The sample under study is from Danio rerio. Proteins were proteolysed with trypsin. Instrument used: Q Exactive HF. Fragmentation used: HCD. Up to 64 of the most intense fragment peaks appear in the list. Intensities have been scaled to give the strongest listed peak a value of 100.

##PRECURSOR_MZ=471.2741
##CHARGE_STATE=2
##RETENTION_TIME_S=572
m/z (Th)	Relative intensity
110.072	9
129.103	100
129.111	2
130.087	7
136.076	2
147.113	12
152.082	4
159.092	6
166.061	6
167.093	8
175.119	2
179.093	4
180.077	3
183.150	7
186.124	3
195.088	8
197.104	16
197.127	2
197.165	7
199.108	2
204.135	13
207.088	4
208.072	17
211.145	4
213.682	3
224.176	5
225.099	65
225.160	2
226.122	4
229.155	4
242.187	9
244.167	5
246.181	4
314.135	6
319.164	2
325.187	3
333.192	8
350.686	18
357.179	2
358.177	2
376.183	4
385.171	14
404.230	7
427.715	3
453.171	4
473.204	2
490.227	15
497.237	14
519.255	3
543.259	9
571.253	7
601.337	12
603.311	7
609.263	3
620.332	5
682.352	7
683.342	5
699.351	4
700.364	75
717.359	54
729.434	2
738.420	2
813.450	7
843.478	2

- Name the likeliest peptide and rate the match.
  - KLPINGN[+0.9840]GK | very strong

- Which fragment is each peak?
  - 147.113: y1 +K
- 204.135: y2 +G
- 319.164: y3 +N[+0.9840]
- 376.183: y4 +G
- 490.227: y5 +N
- 603.311: y6 +I
- 700.364: y7 +P
- 350.686: y7^2
- 813.450: y8 +L
- 242.187: b2 +KL
- 738.420: b7
- 129.103: y1-H2O
- 130.087: y1-NH3
- 186.124: y2-H2O
- 473.204: y5-NH3
- 683.342: y7-NH3
- 224.176: b2-H2O
- 225.160: b2-NH3
- 325.187: PIN internal
- 497.237: PINGN[+0.9840] internal

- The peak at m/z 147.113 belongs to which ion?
  The peak at m/z 147.113 comes from y1, that is, the last residue (K), charge 1+.

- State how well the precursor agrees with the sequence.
  The calculated value is m/z 471.2744, and the resulting error is -0.6 ppm.

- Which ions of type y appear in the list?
  y1, y2, y3, y4, y5, y6, y7 and y8.